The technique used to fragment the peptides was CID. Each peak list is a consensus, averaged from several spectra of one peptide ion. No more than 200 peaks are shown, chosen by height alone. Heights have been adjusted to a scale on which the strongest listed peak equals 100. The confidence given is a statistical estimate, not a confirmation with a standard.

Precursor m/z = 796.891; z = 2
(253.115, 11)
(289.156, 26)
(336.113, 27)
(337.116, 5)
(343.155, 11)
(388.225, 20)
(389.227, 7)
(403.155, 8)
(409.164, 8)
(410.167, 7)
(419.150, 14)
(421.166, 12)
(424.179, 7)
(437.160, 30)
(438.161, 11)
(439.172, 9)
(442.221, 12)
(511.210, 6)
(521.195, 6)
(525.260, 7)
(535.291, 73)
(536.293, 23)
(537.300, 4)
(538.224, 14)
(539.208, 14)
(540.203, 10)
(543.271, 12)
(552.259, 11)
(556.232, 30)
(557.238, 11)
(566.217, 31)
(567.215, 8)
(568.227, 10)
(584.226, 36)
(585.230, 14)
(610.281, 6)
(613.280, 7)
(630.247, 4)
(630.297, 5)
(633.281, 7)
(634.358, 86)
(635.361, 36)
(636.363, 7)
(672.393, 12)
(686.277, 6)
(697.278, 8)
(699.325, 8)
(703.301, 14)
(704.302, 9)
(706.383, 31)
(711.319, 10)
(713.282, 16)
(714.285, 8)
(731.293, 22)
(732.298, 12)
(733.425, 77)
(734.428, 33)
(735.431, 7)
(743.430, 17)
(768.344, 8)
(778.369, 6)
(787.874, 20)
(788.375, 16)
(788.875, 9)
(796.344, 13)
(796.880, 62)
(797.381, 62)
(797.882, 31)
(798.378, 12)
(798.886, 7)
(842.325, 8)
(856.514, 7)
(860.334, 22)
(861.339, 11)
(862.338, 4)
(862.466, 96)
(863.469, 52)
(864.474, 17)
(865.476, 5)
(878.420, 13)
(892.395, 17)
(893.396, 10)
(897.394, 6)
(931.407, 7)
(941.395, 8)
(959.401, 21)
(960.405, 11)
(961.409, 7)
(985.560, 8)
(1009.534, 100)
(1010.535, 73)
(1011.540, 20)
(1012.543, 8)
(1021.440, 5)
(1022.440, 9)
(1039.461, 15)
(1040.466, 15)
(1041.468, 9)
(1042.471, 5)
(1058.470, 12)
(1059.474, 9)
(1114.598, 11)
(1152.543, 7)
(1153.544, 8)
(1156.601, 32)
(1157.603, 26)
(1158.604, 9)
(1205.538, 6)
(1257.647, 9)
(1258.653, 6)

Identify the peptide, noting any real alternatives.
{"YGDTFFEVVFVGGR": "99%"}

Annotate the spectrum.
289.156 -> y3 +GGR | 388.225 -> y4 +V | 535.291 -> y5 +F | 634.358 -> y6 +V | 733.425 -> y7 +V | 862.466 -> y8 +E | 1009.534 -> y9 +F | 1156.601 -> y10 +F | 1257.647 -> y11 +T | 336.113 -> b3 +YGD | 437.160 -> b4 +T | 584.226 -> b5 +F | 731.293 -> b6 +F | 860.334 -> b7 +E | 959.401 -> b8 +V | 1058.470 -> b9 +V | 1205.538 -> b10 +F | 419.150 -> b4-H2O | 566.217 -> b5-H2O | 713.282 -> b6-H2O | 842.325 -> b7-H2O | 941.395 -> b8-H2O | 409.164 -> a4 | 556.232 -> a5 | 703.301 -> a6 | 931.407 -> a8 | 787.874 -> precursor-H2O 2+ | 796.880 -> precursor 2+ | 421.166 -> internal-GDTF | 424.179 -> internal-FFE | 511.210 -> internal-DTFF | 337.116 -> b3 13C | 389.227 -> y4 13C | 438.161 -> b4 13C | 536.293 -> y5 13C | 537.300 -> y5 13C2 | 557.238 -> a5 13C | 567.215 -> b5-H2O 13C | 585.230 -> b5 13C | 635.361 -> y6 13C | 636.363 -> y6 13C2 | 704.302 -> a6 13C | 714.285 -> b6-H2O 13C | 732.298 -> b6 13C | 734.428 -> y7 13C | 735.431 -> y7 13C2 | 788.375 -> precursor-H2O 2+ 13C | 788.875 -> precursor-H2O 2+ 13C2 | 797.381 -> precursor 2+ 13C | 797.882 -> precursor 2+ 13C2 | 798.378 -> precursor 2+ 13C3 | 861.339 -> b7 13C | 862.338 -> b7 13C2 | 863.469 -> y8 13C | 864.474 -> y8 13C2 | 865.476 -> y8 13C3 | 960.405 -> b8 13C | 961.409 -> b8 13C2 | 1010.535 -> y9 13C | 1011.540 -> y9 13C2 | 1012.543 -> y9 13C3 | 1059.474 -> b9 13C | 1157.603 -> y10 13C | 1158.604 -> y10 13C2 | 1258.653 -> y11 13C

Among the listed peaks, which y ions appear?
y3, y4, y5, y6, y7, y8, y9, y10 and y11.

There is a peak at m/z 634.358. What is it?
What appears at m/z 634.358 is y6, namely the last 6 residues (VFVGGR), charge 1+.

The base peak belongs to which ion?
At m/z 1009.534 the ion is y9, which denotes the last 9 residues (FEVVFVGGR), charge 1+.

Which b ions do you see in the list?
b3, b4, b5, b6, b7, b8, b9 and b10.